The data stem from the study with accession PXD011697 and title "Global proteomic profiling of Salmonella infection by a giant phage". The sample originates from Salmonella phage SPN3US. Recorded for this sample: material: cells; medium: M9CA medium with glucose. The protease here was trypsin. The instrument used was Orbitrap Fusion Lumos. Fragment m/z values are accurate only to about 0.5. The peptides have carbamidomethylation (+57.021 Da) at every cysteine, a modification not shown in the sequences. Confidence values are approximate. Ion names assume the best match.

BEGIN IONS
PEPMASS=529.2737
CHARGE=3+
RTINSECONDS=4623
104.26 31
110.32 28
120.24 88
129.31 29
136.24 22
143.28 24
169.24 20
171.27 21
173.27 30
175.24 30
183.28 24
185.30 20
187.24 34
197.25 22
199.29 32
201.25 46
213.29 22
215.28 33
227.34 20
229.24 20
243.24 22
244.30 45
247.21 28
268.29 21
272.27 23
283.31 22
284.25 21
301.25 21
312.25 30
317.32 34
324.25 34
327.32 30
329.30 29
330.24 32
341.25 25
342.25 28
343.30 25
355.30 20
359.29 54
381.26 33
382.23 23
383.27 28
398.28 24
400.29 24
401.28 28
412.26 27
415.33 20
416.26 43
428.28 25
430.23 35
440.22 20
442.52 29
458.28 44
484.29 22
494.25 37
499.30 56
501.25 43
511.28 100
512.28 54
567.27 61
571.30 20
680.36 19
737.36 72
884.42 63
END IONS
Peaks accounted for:
244.30 y2 +PK
381.26 y3 +H
567.27 y5 +GQ(deam)
680.36 y6 +I
737.36 y7 +G
884.42 y8 +F
499.30 y9^2 +I
571.30 b6-H2O
416.26 b8-H2O^2
501.25 b10-H2O^2
120.24 F immonium
First choice: MDTLAGIFGIGQ(deam)HPK
Probability correct: 0.95
Formula: C71H112N18O21S | Monoisotopic mass: 1584.7970 Da | Precursor neutral mass: 1584.799 Da | Order taken from the database: M1-G6, G11-Q12, P14-K15